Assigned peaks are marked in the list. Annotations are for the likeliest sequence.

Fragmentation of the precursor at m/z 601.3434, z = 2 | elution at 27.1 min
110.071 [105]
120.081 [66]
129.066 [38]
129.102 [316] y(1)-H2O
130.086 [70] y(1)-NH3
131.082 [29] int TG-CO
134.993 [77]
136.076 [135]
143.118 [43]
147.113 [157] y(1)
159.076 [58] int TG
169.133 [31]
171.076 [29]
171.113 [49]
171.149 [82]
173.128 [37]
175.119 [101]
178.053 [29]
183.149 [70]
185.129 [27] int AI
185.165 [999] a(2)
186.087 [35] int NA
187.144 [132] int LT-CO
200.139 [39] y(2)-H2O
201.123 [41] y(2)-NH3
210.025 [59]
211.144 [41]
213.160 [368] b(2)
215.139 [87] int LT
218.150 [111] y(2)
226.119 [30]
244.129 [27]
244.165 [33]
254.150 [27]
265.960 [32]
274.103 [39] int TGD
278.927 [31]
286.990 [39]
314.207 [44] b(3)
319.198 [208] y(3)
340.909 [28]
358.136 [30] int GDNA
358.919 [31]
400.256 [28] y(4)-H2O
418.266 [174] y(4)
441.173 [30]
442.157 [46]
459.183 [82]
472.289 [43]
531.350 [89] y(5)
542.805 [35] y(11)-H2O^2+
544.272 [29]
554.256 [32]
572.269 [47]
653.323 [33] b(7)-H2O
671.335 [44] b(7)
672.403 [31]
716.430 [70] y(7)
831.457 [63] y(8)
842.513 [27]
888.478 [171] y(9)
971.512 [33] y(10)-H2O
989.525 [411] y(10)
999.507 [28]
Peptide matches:
1. VLTGDNAIVTAK (prob. 0.99)
Error: +0.7 ppm
Explained intensity: 70%
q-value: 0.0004
Measured neutral mass: 1200.672 Da
Order taken from the database: V1-L2, N6-A7

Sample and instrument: Peptides were produced with trypsin as the protease. Instrument = Orbitrap Fusion Lumos; fragmentation = HCD.